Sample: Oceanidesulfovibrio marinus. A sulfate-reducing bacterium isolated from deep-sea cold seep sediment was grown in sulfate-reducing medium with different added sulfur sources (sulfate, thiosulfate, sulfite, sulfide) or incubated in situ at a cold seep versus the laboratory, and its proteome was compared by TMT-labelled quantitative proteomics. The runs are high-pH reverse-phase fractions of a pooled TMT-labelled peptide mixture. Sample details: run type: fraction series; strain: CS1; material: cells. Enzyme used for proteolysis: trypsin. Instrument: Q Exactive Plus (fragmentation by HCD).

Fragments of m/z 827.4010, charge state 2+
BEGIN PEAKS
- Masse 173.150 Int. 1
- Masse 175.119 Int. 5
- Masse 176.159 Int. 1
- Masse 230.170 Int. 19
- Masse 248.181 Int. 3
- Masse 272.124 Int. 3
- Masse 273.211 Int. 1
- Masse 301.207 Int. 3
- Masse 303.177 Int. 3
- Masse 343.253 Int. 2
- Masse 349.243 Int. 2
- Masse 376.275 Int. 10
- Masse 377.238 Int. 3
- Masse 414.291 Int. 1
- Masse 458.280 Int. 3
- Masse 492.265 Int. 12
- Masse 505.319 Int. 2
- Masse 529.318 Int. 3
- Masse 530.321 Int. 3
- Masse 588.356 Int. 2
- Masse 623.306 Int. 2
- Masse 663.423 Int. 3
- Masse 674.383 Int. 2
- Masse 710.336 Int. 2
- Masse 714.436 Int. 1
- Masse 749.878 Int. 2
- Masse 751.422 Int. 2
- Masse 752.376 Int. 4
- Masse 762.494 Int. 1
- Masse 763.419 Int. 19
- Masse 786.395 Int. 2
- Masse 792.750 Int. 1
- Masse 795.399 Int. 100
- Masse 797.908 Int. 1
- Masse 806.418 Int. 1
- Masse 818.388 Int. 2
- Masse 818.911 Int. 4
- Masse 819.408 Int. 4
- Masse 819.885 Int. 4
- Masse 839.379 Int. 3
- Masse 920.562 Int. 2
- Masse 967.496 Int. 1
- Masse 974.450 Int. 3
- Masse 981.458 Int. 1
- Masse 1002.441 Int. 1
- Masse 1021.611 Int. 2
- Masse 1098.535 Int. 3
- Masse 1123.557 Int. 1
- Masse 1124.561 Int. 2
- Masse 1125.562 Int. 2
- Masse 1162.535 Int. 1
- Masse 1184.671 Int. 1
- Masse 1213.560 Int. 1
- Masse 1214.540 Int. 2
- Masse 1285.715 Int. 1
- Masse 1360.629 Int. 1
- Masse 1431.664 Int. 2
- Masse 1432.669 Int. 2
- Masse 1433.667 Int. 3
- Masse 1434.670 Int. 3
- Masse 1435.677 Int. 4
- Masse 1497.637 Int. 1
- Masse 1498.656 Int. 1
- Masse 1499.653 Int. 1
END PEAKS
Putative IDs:
1) [TMT6plex]-FDMSEYM[Oxidation]EK[TMT6plex] | very likely
Calculated mass: 1652.7832 Da
Error: +2.6 ppm
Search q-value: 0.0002
Source protein: ATP-dependent Clp protease ATP-binding subunit ClpA (clpA, A0A6P1ZJ79)
Location: 518-526
Species: Oceanidesulfovibrio marinus
Peak identities:
y1 376.28
y2 505.32
y7 1162.54
b1 377.24
b2 492.27
b3 623.31
b4 710.34
b5 839.38
b6 1002.44
y3-64 588.36
y4-64 751.42
y6-64 967.50
y7-64 1098.54
y8-64 1213.56
a1 349.24
a6 974.45
precursor-64^2 795.40
precursor-18^2 818.39
intact tag 230.17